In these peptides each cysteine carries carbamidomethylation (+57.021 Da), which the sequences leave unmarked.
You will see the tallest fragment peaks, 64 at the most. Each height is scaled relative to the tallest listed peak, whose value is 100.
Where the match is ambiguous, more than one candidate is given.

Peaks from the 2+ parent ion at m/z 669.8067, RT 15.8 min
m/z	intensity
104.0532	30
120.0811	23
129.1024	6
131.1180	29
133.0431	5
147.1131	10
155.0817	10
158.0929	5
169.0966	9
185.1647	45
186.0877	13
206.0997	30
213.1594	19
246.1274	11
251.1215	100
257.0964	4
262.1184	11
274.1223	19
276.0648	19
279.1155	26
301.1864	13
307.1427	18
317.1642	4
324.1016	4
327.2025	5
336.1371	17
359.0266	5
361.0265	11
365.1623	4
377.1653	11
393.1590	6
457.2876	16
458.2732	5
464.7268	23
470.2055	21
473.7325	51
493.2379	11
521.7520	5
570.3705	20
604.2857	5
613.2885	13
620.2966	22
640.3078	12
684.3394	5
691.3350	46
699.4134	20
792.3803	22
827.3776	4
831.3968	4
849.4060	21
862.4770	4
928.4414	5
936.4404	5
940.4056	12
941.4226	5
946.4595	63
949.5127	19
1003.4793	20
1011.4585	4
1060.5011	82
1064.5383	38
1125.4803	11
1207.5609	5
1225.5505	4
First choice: MFGGPGTASRPSSS [99%]
PTMs: none; Formula: C55H87N17O20S; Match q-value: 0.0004; Species: Homo sapiens; Observed mass: 1337.599 Da; Peptide ends: one end was not made by the enzyme; Residues the ladder does not order: S9-R10, P11-S14
Peak assignments:
a2: 251.12
y12: 1060.50
y10: 946.46
y10^2: 473.73
y7: 691.34
imm M: 104.05
b2: 279.12
imm F: 120.08
y10-H2O^2: 464.73
y6: 620.30
y8: 792.38
y9: 849.41
y11: 1003.48
b3: 336.14
internal-FGG: 262.12
y11-H2O^2: 493.24
y4: 377.17
internal-GP: 155.08
b4: 393.16
y10-H2O: 928.44
y13^2: 604.29
y13: 1207.56
y9-H2O: 831.40
a4: 365.16

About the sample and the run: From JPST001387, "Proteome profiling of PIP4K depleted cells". Sample organism: Homo sapiens. Experimental condition: strain: U2OS; material: cells. The digesting enzyme was trypsin. Analysis was carried out on Q Exactive.